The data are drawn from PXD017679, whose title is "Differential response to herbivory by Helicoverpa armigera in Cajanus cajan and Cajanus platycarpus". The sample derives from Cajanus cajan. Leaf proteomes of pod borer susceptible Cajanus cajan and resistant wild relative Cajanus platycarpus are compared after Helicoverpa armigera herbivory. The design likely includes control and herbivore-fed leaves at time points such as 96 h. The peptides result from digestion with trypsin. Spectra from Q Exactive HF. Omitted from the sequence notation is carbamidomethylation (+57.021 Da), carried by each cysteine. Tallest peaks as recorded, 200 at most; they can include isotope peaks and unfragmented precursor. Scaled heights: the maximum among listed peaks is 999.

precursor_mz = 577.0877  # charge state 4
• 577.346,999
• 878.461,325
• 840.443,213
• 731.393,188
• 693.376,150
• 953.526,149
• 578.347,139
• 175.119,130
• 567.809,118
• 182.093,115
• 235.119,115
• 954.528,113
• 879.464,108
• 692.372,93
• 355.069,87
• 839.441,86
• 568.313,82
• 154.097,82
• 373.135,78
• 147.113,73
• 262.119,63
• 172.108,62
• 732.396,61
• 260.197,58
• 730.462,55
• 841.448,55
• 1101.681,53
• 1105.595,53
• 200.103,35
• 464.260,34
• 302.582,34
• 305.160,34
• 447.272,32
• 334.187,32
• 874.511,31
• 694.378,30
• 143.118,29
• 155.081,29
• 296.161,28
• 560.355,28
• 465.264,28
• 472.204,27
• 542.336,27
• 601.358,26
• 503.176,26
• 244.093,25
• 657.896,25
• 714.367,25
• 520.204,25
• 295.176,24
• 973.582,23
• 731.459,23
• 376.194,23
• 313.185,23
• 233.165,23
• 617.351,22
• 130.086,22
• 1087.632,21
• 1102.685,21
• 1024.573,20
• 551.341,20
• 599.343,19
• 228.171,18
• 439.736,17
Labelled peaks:
y1 +K	147.11
y2 +L	260.20
y5 +EEV	617.35
y6 +N	731.39
y7 +F	878.46
y7^2+	439.74
y10 +GGI	1105.60
b2 +VK	228.17
b11	1101.68
b11^2+	551.34
b14^2+ +VGG	657.90
y1-NH3	130.09
y5-H2O	599.34
y6-NH3	714.37
b11-H2O^2+	542.34
PHV internal	334.19
NEE internal	373.14
PHVL internal	447.27
NEEV internal	472.20
FNEE internal	520.20
PHVLL internal	560.36
y6 isotope	732.40
y7 isotope	879.46
b11 isotope	1102.69
Top candidate: VKPHVLLGLSGVGGIFNEEVLK
Reliability: 0.90
PTMs: none; Calculated mass: 2304.3206 Da; Bond coverage: 9 of 21; From protein: Malic enzyme (KK1_021310, A0A151UCK1); Location: 408-429; Species: Cajanus cajan
Further peaks fit a co-eluting peptide: QALFDLAAFR, charge 2, m/z 576.31; its peaks: y1 175.12, b2 200.10, b3 313.19, y4 464.26, y5 577.35, y6 692.37, y7 839.44